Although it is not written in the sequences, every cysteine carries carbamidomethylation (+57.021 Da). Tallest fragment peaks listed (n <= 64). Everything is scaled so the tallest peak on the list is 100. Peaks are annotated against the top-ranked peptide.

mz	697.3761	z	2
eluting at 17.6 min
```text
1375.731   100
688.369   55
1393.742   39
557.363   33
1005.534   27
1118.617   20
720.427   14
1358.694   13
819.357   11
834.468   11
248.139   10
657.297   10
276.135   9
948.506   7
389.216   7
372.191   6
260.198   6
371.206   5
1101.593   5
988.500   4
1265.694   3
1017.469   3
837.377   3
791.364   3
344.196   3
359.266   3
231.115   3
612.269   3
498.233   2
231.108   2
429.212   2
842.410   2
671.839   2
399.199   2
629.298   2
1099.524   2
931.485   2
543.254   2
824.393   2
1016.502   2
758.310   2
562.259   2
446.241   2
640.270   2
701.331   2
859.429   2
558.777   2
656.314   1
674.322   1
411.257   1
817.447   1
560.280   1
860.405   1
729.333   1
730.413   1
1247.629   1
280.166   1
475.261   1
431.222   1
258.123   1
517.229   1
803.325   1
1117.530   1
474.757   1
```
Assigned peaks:
  688.37 precursor-H2O^2
  1393.74 precursor
  557.36 y(5)
  1005.53 y(9)
  1118.62 y(10)
  720.43 y(6)
  834.47 y(7)
  248.14 a(2)
  657.30 b(6)-NH3
  276.14 b(2)
  948.51 y(8)
  389.22 b(3)
  372.19 b(3)-NH3
  260.20 y(2)
  371.21 b(3)-H2O
  1101.59 y(10)-NH3
  988.50 y(9)-NH3
  1265.69 y(11)
  1017.47 b(9)-H2O
  837.38 b(7)
  359.27 y(3)
  429.21 b(4)-NH3
  399.20 IGNN internal
  931.49 y(8)-NH3
  543.25 b(5)-NH3
  446.24 b(4)
  656.31 b(6)-H2O
  674.32 b(6)
  411.26 PTVL internal
  817.45 y(7)-NH3
  560.28 b(5)
  1247.63 b(11)
  475.26 y(8)^2 isotope
  258.12 b(2)-H2O
  1117.53 b(10)-NH3
  474.76 y(8)^2
Ranking:
  QFIGNNYPTVLK: confident
Modifications: none
Elemental formula: C65H100N16O18
Calculated monoisotopic mass: 1392.7402 Da
Intensity explained: 64%
Bond coverage: 10 of 11
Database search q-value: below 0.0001
Source protein: Phosphoribosylamine--glycine ligase (purD, B2UN65)
Protein positions: 131-142
Taxon: Akkermansia muciniphila
Order taken from the database: P8-T9

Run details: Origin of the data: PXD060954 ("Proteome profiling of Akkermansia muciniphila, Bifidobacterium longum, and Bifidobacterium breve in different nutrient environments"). Species: Akkermansia muciniphila ATCC BAA-835. Conditions of this sample: strain: ATCC BAA-835; treatment: monoculture; medium: BHI base medium; material: cell pellet; time: 24 h. The peptides come from proteins digested with trypsin. The mass spectrometer was timsTOF Pro.